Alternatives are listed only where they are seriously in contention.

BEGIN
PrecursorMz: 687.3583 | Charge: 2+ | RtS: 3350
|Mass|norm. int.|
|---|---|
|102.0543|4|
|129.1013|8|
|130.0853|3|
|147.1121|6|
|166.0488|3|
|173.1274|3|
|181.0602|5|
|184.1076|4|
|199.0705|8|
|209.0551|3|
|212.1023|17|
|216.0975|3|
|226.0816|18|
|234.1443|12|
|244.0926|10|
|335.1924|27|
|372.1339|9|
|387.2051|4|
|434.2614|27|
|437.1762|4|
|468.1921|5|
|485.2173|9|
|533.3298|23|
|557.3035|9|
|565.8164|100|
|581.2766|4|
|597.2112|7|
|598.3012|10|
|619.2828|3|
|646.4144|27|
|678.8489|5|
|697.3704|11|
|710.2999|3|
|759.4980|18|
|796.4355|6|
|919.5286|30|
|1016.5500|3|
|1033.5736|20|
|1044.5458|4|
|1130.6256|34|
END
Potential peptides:
- ENPNC[+57.0215]LLVVTSK 99%
Modified residues: carbamidomethylation on C5 | Calculated monoisotopic mass: 1372.7021 Da | Cleavages seen: 10 of 11 | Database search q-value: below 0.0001 | Protein match: Embryogenesis-associated protein emb8 (KIW84_075012, A0A9D4VTU9) | Location: 360-371 | Stretches of unproven order: E1-N2
Ion assignments:
- a1, 102.05
- y1-18, 129.10
- y1-17, 130.09
- y1, 147.11
- internal-NP-28, 184.11
- internal-NP, 212.10
- a2, 216.10
- b2-18, 226.08
- y2, 234.14
- b2, 244.09
- y3, 335.19
- internal-PNC[+57.0215], 372.13
- internal-C[+57.0215]LL, 387.21
- y4, 434.26
- b4-18, 437.18
- internal-PNC[+57.0215]L, 485.22
- y5, 533.33
- y10-17^2+, 557.30
- y10^2+, 565.82
- b5-18, 597.21
- internal-PNC[+57.0215]LL, 598.30
- y6, 646.41
- precursor-17^2+, 678.85
- internal-PNC[+57.0215]LLV, 697.37
- b6-18, 710.30
- y7, 759.50
- y8, 919.53
- y9-17, 1016.55
- y9, 1033.57
- y10, 1130.63

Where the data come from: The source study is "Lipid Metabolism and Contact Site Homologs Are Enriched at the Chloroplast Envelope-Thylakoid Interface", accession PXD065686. Material from Lathyrus oleraceus was analysed. The study asks how lipids move from the chloroplast envelope to the thylakoid membrane, testing for direct membrane contacts. Pea chloroplast membranes were split into inner envelope and thylakoid fractions and then separated on continuous sucrose gradients. Serial gradient fractions were profiled by proteomics to find proteins enriched in an intermediate-density membrane population. The sample: material: chloroplast membrane fraction; extract: sucrose gradient membrane fraction, in-gel tryptic digest. Digestion: trypsin. Acquisition was done on Orbitrap Eclipse.